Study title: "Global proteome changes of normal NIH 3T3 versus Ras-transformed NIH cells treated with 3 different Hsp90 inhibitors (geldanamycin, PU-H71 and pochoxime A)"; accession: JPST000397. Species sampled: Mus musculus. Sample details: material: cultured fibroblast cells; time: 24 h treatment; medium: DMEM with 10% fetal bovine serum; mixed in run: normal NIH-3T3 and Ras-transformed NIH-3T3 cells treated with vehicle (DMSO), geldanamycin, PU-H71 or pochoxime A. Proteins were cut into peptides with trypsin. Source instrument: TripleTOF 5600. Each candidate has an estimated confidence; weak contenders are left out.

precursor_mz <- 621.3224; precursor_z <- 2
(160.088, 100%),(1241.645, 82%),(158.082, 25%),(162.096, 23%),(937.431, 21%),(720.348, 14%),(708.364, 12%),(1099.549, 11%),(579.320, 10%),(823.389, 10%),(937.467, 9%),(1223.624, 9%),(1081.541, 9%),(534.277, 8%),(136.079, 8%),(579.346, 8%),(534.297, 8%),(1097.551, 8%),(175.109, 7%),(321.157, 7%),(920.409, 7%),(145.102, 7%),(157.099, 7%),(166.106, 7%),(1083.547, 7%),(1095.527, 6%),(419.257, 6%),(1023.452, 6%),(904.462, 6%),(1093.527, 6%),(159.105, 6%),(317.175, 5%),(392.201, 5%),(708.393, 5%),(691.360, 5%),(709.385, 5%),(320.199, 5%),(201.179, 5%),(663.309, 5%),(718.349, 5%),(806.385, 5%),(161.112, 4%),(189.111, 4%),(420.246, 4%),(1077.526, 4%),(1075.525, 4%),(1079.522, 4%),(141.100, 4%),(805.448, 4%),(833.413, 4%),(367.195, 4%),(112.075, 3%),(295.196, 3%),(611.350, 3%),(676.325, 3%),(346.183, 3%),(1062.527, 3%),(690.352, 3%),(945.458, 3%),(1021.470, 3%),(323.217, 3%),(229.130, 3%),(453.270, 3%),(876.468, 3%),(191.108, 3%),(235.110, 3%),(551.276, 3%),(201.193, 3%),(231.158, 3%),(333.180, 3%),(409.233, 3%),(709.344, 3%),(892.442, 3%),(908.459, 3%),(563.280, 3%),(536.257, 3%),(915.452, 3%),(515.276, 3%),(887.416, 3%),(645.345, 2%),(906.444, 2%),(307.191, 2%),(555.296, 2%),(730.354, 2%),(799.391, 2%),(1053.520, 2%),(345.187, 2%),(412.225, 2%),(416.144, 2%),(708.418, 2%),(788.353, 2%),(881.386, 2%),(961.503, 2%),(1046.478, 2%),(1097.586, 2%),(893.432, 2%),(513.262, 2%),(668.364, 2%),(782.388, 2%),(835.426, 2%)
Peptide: [+304.2054]-NDEGIAYR
Match confidence: 90%
Other possibilities: none
Elemental formula: C46[13C]7H84N15[15N]O18 | Calculated mass: 1240.6355 Da | Bonds covered: 6 of 7 | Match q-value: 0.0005 | Protein: Peroxiredoxin-2 (Prdx2, Q61171) | Location: 120-127
Fragment assignments:
579.320,y5
708.364,y6
823.389,y7
419.257,b1
534.277,b2
663.309,b3
720.348,b4
833.413,b5
904.462,b6
321.157,y2-NH3
690.352,y6-H2O
876.468,a6